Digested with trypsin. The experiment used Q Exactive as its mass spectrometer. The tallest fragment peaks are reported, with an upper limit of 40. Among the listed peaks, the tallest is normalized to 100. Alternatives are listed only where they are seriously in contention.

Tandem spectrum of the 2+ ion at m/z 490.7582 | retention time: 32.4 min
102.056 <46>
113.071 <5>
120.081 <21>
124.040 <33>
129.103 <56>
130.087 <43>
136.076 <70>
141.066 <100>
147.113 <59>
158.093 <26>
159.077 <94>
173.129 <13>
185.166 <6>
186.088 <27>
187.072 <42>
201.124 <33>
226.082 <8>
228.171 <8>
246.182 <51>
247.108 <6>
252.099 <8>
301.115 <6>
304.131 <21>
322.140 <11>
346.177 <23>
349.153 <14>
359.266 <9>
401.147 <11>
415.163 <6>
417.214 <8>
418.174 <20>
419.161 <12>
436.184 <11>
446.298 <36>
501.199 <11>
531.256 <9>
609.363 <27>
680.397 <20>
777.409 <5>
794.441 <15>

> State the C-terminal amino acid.
The residue is lysine (K).

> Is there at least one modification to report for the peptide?
No, nothing to report.

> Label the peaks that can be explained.
y1 +K (147.113) | y2 +V (246.182) | y3 +I (359.266) | y4 +S (446.298) | y5 +Y (609.363) | y6 +A (680.397) | y7 +N (794.441) | b2 +GE (187.072) | b3 +N (301.115) | y1-H2O (129.103) | y1-NH3 (130.087) | y2-H2O (228.171) | y7-NH3 (777.409) | a2 (159.077) | internal NA-CO (158.093) | internal SI-CO (173.129) | internal NA (186.088) | internal SI (201.124) | internal AYS-H2O (304.131) | internal AYS (322.140) | internal NAY (349.153) | internal NAYS (436.184) | E immonium (102.056) | Y immonium (136.076)

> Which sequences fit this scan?
1) GENAYSIVK - 0.99

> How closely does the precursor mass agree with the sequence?
+4.5 ppm, based on a calculated m/z of 490.7560.

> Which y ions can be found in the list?
y1, y2, y3, y4, y5, y6 and y7.